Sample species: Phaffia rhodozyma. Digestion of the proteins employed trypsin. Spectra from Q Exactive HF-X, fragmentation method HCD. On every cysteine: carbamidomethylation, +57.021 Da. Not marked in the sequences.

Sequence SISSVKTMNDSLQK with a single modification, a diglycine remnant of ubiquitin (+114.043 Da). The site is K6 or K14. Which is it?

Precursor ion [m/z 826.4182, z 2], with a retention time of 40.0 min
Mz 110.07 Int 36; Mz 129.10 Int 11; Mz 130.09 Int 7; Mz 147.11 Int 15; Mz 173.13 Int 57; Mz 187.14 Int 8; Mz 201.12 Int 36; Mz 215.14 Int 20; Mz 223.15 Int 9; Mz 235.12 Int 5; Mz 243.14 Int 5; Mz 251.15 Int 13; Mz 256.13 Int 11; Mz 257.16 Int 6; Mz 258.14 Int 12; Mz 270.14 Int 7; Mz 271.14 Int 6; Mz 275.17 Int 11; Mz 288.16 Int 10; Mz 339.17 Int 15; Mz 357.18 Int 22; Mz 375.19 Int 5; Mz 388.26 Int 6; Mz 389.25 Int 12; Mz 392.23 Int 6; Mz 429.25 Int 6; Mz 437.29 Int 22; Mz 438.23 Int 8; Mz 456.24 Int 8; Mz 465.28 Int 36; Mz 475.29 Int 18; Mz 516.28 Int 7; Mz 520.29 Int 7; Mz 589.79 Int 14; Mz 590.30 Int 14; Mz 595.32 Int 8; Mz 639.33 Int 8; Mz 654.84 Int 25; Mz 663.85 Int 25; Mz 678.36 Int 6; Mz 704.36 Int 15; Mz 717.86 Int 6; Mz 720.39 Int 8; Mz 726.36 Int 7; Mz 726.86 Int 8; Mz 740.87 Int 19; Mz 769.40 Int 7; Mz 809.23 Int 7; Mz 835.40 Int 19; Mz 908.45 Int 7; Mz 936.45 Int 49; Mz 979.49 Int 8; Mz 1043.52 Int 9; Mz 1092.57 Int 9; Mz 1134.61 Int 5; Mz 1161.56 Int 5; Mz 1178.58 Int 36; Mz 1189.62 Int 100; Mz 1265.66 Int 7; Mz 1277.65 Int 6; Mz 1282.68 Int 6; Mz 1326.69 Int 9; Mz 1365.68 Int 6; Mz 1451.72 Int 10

The location is K6: SISSVK(gg)TMNDSLQK. Localization to K6 is in line with y4 at 475.29, y7 at 835.40 and y8 at 936.45; localization to K14 is not.

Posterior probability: 99%
Labelled peaks:
- y1-H2O, 129.10
- y1-NH3, 130.09
- y1, 147.11
- a2, 173.13
- b2, 201.12
- y2-H2O, 257.16
- y2-NH3, 258.14
- b3-H2O, 270.14
- y2, 275.17
- b3, 288.16
- b4-H2O, 357.18
- b4, 375.19
- y3, 388.26
- SVK(gg) internal, 429.25
- b5-H2O, 456.24
- y4, 475.29
- SSVK(gg) internal, 516.28
- y9²⁺, 589.79
- y10²⁺, 639.33
- y6, 704.36
- y12²⁺, 726.36
- y12²⁺ 13C, 726.86
- y7, 835.40
- y8, 936.45
- y9-NH3, 1161.56
- y9, 1178.58
- y10, 1277.65
- y12, 1451.72